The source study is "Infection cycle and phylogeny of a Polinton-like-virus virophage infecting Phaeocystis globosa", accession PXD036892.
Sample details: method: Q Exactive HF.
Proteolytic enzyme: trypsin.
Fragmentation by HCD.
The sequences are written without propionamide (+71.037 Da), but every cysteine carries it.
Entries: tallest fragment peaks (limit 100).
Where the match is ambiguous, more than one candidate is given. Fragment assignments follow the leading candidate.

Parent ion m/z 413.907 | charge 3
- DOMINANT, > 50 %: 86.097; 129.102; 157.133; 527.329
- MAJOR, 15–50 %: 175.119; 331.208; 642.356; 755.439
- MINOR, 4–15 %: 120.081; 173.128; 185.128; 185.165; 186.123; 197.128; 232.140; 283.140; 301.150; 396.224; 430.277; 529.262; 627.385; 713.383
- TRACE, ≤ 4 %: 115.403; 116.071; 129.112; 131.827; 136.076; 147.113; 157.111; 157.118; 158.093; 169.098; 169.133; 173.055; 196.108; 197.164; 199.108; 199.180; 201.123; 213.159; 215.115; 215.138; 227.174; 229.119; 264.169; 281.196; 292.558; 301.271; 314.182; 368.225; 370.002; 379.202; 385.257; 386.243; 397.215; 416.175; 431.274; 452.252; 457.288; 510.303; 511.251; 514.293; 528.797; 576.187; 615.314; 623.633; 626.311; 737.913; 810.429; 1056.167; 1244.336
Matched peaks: y1 +R 175.119, y2 +G 232.140, y3 +V 331.208, y4 +V 430.277, y5 +P 527.329, y5(2+) 264.169, y6 +D 642.356, y7 +L 755.439, b2 +AL 185.128, b7 713.383, b8 +P 810.429, y1-NH3 158.093, y2-NH3 215.115, y3-NH3 314.182, y5-NH3 510.303, a2 157.133, internal PV-CO 169.133, internal DG 173.055, internal GK 186.123, internal PV 197.128, internal LD-CO 201.123, internal LD 229.119, internal DGK 301.150, L/I immonium 86.097, R immonium 129.112
Shortlist:
1) ALDGKLDPVVGR	weak, 50%
2) AIDGKLDPVVGR	weak, 50%
Mass alone cannot separate the I and L versions.